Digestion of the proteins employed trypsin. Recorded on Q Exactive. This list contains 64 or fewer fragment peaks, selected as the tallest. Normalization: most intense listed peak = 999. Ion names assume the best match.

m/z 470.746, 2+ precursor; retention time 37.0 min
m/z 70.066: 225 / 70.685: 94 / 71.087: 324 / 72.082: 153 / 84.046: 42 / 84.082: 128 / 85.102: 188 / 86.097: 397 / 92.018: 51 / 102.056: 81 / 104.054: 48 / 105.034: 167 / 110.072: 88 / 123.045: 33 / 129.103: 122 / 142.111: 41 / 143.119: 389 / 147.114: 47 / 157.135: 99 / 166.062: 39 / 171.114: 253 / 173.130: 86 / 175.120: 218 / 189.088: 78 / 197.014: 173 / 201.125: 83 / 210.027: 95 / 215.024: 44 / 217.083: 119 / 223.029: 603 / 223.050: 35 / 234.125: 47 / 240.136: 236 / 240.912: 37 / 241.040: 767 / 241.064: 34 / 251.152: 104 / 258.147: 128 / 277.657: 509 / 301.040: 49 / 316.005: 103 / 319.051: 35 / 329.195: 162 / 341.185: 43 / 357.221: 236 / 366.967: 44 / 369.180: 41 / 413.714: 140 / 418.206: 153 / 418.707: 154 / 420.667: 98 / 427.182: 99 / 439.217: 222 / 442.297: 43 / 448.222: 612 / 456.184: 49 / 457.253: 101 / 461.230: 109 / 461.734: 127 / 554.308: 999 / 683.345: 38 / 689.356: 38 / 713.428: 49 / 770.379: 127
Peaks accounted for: 70.066 = P immonium, 84.046 = E-H2O immonium, 86.097 = L/I immonium, 102.056 = E immonium, 143.119 = a2, 171.114 = b2, 175.120 = y1, 240.136 = b3-H2O, 258.147 = b3, 277.657 = y6++, 329.195 = y3, 369.180 = b4-H2O, 457.253 = y5, 554.308 = y6, 683.345 = y7, 770.379 = y8
Possible identities:
1) GLSEPGAPGR (confident)
Mods: none
Theoretical neutral mass: 939.4774 Da
Matched intensity: 38%
Bonds covered: 6 of 9
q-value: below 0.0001
Residues the ladder does not order: G1-L2, G6-A7, P8-G9